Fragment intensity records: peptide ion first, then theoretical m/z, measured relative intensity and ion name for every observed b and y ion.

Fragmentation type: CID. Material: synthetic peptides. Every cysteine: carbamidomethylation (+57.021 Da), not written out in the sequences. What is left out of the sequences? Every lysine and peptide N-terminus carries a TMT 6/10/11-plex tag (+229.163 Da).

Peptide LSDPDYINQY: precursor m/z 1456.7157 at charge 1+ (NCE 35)
• [430.286, 4] <b2>
• [545.313, 100] <b3>
• [757.393, 75] <b5>
• [912.410, 22] <y7>
• [920.456, 39] <b6>
• [1027.437, 1] <y8>
• [1033.540, 49] <b7>
• [1114.469, 3] <y9>
• [1147.583, 28] <b8>
• [1275.642, 50] <b9>

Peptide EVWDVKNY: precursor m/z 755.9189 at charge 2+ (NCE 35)
• [359.213, 65] <b1>
• [376.729, 5] <y4 2+>
• [458.281, 60] <b2>
• [527.282, 1] <y6 2+>
• [608.361, 61] <b6 2+>
• [644.361, 30] <b3>
• [653.382, 34] <y3>
• [665.382, 100] <b7 2+>
• [752.450, 19] <y4>
• [759.387, 21] <b4>
• [858.456, 24] <b5>
• [867.477, 31] <y5>
• [1053.557, 48] <y6>
• [1152.625, 36] <y7>

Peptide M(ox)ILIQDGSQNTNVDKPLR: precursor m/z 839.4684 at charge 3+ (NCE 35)
• [371.760, 92] <y4 2+>
• [742.514, 17] <y4>
• [750.920, 8] <y11 2+>
• [779.431, 100] <y12 2+>
• [957.516, 8] <y15 2+>
• [959.543, 25] <b6>
• [1014.058, 17] <y16 2+>
• [1066.575, 8] <b15 2+>
• [1070.652, 17] <y7>
• [1171.700, 8] <y8>
• [1774.884, 17] <b14>

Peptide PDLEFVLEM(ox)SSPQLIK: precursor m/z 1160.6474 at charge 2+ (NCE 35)
• [376.276, 60] <y1>
• [442.250, 50] <b2>
• [489.360, 20] <y2>
• [555.334, 20] <b3>
• [602.444, 20] <y3>
• [684.377, 60] <b4>
• [827.555, 100] <y5>
• [831.445, 80] <b5>
• [914.587, 50] <y6>
• [930.513, 100] <b6>
• [1001.619, 50] <y7>
• [1043.597, 70] <b7>
• [1148.655, 10] <y8>
• [1172.640, 50] <b8>
• [1277.697, 20] <y9>
• [1319.675, 20] <b9>
• [1390.781, 40] <y10>
• [1406.708, 20] <b10>
• [1489.850, 10] <y11>
• [1493.740, 20] <b11>
• [1636.918, 10] <y12>
• [1879.045, 10] <y14>
• [1945.019, 20] <b15>

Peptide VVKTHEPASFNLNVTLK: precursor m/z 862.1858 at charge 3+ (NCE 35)
• [329.239, 6] <b1>
• [376.276, 31] <y1>
• [428.307, 4] <b2>
• [443.810, 6] <b4 2+>
• [489.360, 16] <y2>
• [512.339, 24] <b5 2+>
• [576.861, 100] <b6 2+>
• [589.361, 6] <y8 2+>
• [590.407, 41] <y3>
• [625.387, 4] <b7 2+>
• [632.877, 4] <y9 2+>
• [660.906, 22] <b8 2+>
• [668.395, 2] <y10 2+>
• [689.476, 20] <y4>
• [704.422, 10] <b9 2+>
• [716.922, 20] <y11 2+>
• [777.956, 14] <b10 2+>
• [781.443, 4] <y12 2+>
• [785.565, 12] <b3>
• [803.519, 49] <y5>
• [834.977, 84] <b11 2+>
• [849.972, 16] <y13 2+>
• [886.613, 4] <b4>
• [891.519, 25] <b12 2+>
• [900.496, 4] <y14 2+>
• [916.603, 12] <y6>
• [948.541, 41] <b13 2+>
• [998.075, 61] <b14 2+>
• [1023.672, 16] <b5>
• [1030.646, 18] <y7>
• [1048.599, 8] <b15 2+>
• [1079.125, 4] <y15 2+>
• [1105.141, 14] <b16 2+>
• [1128.659, 16] <y16 2+>
• [1152.714, 22] <b6>
• [1177.714, 10] <y8>
• [1264.746, 12] <y9>
• [1432.836, 39] <y11>
• [1561.879, 4] <y12>

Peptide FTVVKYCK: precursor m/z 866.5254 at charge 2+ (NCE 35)
• [376.276, 30] <y1>
• [377.239, 34] <b1>
• [478.286, 40] <b2>
• [517.344, 13] <b5 2+>
• [528.817, 19] <y4 2+>
• [536.306, 45] <y2>
• [577.355, 51] <b3>
• [578.352, 29] <y5 2+>
• [598.876, 7] <b6 2+>
• [627.886, 15] <y6 2+>
• [676.423, 41] <b4>
• [678.410, 63] <y7 2+>
• [699.370, 84] <y3>
• [1033.681, 64] <b5>
• [1056.628, 100] <y4>
• [1155.696, 90] <y5>
• [1196.744, 29] <b6>
• [1254.764, 32] <y6>
• [1355.812, 61] <y7>
• [1356.775, 38] <b7>

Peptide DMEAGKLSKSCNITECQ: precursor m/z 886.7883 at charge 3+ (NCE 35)
• [307.107, 6] <y2>
• [345.197, 19] <b1>
• [476.238, 4] <b2>
• [537.197, 2] <y4>
• [545.802, 14] <b6 2+>
• [602.344, 12] <b7 2+>
• [605.280, 20] <b3>
• [645.860, 5] <b8 2+>
• [650.281, 1] <y5>
• [676.317, 11] <b4>
• [728.342, 4] <y10 2+>
• [733.339, 4] <b5>
• [764.324, 6] <y6>
• [784.884, 100] <y11 2+>
• [824.489, 20] <b9 2+>
• [868.005, 10] <b10 2+>
• [924.355, 1] <y7>
• [948.020, 2] <b11 2+>
• [963.513, 4] <y12 2+>
• [992.024, 7] <y13 2+>
• [1005.042, 14] <b12 2+>
• [1011.387, 2] <y8>
• [1027.542, 19] <y14 2+>
• [1061.584, 37] <b13 2+>
• [1090.597, 9] <b6>
• [1092.064, 9] <y15 2+>
• [1112.108, 26] <b14 2+>
• [1157.584, 37] <y16 2+>
• [1176.629, 44] <b15 2+>
• [1203.681, 5] <b7>
• [1256.644, 9] <b16 2+>
• [1290.713, 1] <b8>
• [1368.645, 4] <y9>
• [1455.677, 7] <y10>
• [1568.761, 4] <y11>

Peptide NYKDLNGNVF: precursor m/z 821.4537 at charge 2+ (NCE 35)
• [344.213, 3] <b1>
• [436.219, 1] <y4>
• [507.276, 2] <b2>
• [546.826, 6] <b5 2+>
• [603.848, 20] <b6 2+>
• [632.359, 9] <b7 2+>
• [663.346, 4] <y6>
• [689.380, 100] <b8 2+>
• [738.914, 82] <b9 2+>
• [864.534, 4] <b3>
• [979.561, 20] <b4>
• [1092.645, 3] <b5>
• [1135.631, 3] <y8>
• [1206.688, 2] <b6>
• [1263.710, 1] <b7>
• [1298.694, 3] <y9>

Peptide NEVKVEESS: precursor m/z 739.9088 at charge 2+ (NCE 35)
• [322.124, 1] <y3>
• [344.213, 9] <b1>
• [451.167, 6] <y4>
• [465.295, 33] <b4 2+>
• [473.256, 30] <b2>
• [514.829, 32] <b5 2+>
• [550.235, 1] <y5>
• [568.306, 2] <y8 2+>
• [572.324, 15] <b3>
• [579.350, 100] <b6 2+>
• [643.871, 71] <b7 2+>
• [687.387, 43] <b8 2+>
• [907.493, 13] <y6>
• [929.582, 4] <b4>
• [1006.562, 22] <y7>
• [1028.651, 2] <b5>
• [1135.604, 6] <y8>
• [1157.693, 2] <b6>
• [1286.736, 1] <b7>

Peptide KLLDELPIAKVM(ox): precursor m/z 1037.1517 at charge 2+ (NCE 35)
• [585.879, 3] <b6 2+>
• [587.428, 20] <b1>
• [622.380, 3] <y3>
• [630.857, 2] <y9 2+>
• [634.405, 1] <b7 2+>
• [690.947, 1] <b8 2+>
• [693.417, 4] <y4>
• [700.512, 12] <b2>
• [726.466, 2] <b9 2+>
• [743.941, 2] <y11 2+>
• [806.501, 1] <y5>
• [813.596, 14] <b3>
• [903.553, 15] <y6>
• [905.094, 74] <b10 2+>
• [928.623, 100] <b4>
• [954.629, 83] <b11 2+>
• [1016.638, 8] <y7>
• [1057.666, 21] <b5>
• [1145.680, 26] <y8>
• [1170.750, 34] <b6>
• [1260.707, 5] <y9>
• [1267.803, 2] <b7>
• [1373.791, 4] <y10>
• [1380.887, 13] <b8>
• [1451.924, 9] <b9>
• [1486.875, 4] <y11>

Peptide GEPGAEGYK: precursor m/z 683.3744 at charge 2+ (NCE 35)
• [287.192, 9] <b1>
• [376.276, 15] <y1>
• [416.234, 65] <b2>
• [475.761, 4] <y7 2+>
• [513.287, 2] <b3>
• [539.339, 5] <y2>
• [540.282, 1] <y8 2+>
• [570.308, 4] <b4>
• [596.361, 35] <y3>
• [641.346, 10] <b5>
• [725.403, 9] <y4>
• [770.388, 20] <b6>
• [796.440, 7] <y5>
• [827.410, 5] <b7>
• [853.462, 5] <y6>
• [950.514, 100] <y7>
• [990.473, 8] <b8>
• [1079.557, 2] <y8>